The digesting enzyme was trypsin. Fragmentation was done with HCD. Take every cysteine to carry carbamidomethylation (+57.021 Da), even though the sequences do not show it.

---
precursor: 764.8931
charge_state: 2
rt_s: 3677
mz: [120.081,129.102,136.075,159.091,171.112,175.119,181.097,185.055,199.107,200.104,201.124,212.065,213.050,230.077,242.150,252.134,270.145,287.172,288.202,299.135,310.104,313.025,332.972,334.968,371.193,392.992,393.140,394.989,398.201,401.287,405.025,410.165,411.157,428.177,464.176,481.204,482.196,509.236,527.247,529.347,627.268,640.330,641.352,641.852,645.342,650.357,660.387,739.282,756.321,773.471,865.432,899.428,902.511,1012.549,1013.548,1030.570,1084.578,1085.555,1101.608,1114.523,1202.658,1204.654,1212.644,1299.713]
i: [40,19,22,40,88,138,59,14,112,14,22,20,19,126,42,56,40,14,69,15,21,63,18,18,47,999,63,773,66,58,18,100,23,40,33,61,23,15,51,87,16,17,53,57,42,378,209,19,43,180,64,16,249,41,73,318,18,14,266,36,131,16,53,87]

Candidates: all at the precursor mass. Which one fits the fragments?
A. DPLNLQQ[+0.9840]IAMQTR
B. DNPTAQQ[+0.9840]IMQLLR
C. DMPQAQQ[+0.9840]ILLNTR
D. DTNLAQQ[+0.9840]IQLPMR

(B)

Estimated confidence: very strong, 99%
Fragment ions:
- 171.11: internal PT-CO
- 175.12: y1+
- 181.10: internal PT-H2O
- 199.11: internal PT
- 200.10: internal AQ
- 212.07: b2-H2O+
- 213.05: b2-NH3+
- 230.08: b2+
- 242.15: internal QL
- 252.13: internal PTA-H2O
- 270.15: internal PTA
- 288.20: y2+
- 299.14: a3+
- 310.10: b3-NH3+
- 371.19: internal QQ[+0.9840]I
- 398.20: internal PTAQ
- 401.29: y3+
- 410.17: b4-H2O+
- 428.18: b4+
- 481.20: b5-H2O+
- 527.25: internal PTAQQ[+0.9840]
- 529.35: y4+
- 627.27: b6+
- 640.33: internal PTAQQ[+0.9840]I
- 641.35: y11-H2O++
- 641.85: y11-H2O++ M+1
- 650.36: y11++
- 660.39: y5+
- 739.28: b7-NH3+
- 756.32: b7+
- 773.47: y6+
- 902.51: y7+
- 1013.55: y8-NH3+
- 1030.57: y8+
- 1084.58: y9-NH3+
- 1101.61: y9+
- 1202.66: y10+
- 1299.71: y11+